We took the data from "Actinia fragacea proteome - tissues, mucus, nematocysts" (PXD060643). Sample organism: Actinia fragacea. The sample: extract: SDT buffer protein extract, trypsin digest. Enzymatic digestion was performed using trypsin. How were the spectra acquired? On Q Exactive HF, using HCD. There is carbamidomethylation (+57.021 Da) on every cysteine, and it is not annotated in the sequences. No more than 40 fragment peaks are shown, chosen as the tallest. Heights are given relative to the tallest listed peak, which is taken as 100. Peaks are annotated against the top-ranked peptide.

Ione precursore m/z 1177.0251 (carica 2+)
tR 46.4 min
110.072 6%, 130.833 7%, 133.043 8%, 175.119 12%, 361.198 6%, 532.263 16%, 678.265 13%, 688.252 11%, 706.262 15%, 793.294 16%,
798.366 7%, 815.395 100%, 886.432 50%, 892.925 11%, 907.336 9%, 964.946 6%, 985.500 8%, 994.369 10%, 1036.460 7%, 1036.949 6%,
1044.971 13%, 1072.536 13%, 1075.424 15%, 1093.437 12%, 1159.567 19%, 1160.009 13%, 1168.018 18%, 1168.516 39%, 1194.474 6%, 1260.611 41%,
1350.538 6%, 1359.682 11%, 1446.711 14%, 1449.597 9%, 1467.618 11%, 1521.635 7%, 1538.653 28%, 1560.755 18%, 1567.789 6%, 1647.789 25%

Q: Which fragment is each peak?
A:
* 815.395 = y6
* 886.432 = y7
* 1260.611 = y11
* 1168.516 = precursor-17^2
* 1538.653 = b15
* 1647.789 = y15
* 1159.567 = y10
* 1168.018 = precursor-18^2
* 1560.755 = y14
* 793.294 = b7
* 532.263 = y4
* 706.262 = b6
* 1075.424 = b10-18
* 1446.711 = y13
* 1072.536 = y9
* 1044.971 = y19^2
* 678.265 = a6
* 175.119 = y1
* 1093.437 = b10
* 1359.682 = y12
* 1467.618 = b14
* 688.252 = b6-18
* 892.925 = y16^2
* 994.369 = b9
* 1449.597 = b14-18
* 907.336 = b8
* 985.500 = y8
* 133.043 = imm. C(cam)
* 1036.460 = y19-17^2
* 1521.635 = b15-17
* 798.366 = y6-17
* 1350.538 = b13-18
* 110.072 = imm. H
* 361.198 = y2
* 1194.474 = b11
* 964.946 = y18^2

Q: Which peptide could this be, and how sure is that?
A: TYCGSHSNSVTSSVAPWGNWR
How sure: 99%

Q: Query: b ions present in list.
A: b6, b7, b8, b9, b10, b11, b14 and b15.

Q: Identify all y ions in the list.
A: y1, y2, y4, y6, y7, y8, y9, y10, y11, y12, y13, y14, y15, y16, y18 and y19.